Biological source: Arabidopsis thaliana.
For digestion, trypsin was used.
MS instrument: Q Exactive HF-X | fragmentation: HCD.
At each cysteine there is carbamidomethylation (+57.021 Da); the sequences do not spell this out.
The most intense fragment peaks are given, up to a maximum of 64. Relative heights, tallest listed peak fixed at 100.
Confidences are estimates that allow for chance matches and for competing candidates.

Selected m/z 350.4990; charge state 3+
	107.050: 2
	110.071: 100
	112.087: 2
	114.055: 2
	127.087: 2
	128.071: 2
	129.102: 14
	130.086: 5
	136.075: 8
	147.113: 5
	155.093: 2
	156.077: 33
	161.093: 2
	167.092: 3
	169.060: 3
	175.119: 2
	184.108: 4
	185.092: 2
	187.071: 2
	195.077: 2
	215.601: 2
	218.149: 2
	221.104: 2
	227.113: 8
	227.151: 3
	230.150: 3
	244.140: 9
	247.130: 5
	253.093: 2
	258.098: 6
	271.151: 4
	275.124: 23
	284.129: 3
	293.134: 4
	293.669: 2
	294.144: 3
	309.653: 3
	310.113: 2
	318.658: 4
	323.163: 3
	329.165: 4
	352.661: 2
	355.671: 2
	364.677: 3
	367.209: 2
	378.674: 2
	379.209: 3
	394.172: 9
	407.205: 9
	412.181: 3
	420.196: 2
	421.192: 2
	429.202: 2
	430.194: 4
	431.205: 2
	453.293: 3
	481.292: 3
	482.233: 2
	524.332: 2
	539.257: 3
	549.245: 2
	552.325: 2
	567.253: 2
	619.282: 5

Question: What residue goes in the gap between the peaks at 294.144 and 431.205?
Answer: The two peaks differ by 137.061; this matches histidine (H), residue mass 137.059.

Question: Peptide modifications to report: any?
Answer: Yes, this peptide has oxidation on M7.

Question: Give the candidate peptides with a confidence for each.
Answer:
1. SRYPDHM(+15.99)K [98%]

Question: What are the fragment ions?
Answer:
110.071	imm H
129.102	y1-H2O
244.140	b2
407.205	b3
136.075	imm Y
227.113	b2-NH3
619.282	b5
130.086	y1-NH3
147.113	y1
329.165	precursor-CH4SO^3+
294.144	y2
230.150	y2-CH4SO
379.209	a3
431.205	y3
367.209	y3-CH4SO
378.674	b6^2+
253.093	int(DH)
482.233	y4-CH4SO
112.087	imm R-NH3

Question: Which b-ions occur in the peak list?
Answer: b2, b3, b5 and b6.